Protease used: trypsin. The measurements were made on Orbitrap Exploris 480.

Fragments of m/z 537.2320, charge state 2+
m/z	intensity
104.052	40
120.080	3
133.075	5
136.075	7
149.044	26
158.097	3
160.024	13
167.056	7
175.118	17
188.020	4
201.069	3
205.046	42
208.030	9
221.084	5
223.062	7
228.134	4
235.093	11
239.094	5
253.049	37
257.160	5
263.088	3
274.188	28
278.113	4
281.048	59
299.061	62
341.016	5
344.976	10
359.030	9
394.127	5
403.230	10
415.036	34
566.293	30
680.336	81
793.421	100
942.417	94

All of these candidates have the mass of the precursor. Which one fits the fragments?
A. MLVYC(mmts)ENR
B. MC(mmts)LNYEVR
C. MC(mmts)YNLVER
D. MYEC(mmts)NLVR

Answer: B (MC(mmts)LNYEVR). Series b and y, matched ions: 2 for A, 9 for B, 5 for C and 3 for D.

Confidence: 99%
Fragment ions:
| m/z | ion |
|---|---|
| 175.118 | y1 |
| 274.188 | y2 |
| 403.230 | y3 |
| 566.293 | y4 |
| 680.336 | y5 |
| 793.421 | y6 |
| 942.417 | y7 |
| 281.048 | b2 |
| 394.127 | b3 |
| 257.160 | y2-17 |
| 253.049 | a2 |
| 228.134 | LN internal |
| 235.093 | C(mmts)L-28 internal |
| 263.088 | C(mmts)L internal |
| 278.113 | NY internal |
| 104.052 | immonium M |
| 136.075 | immonium Y |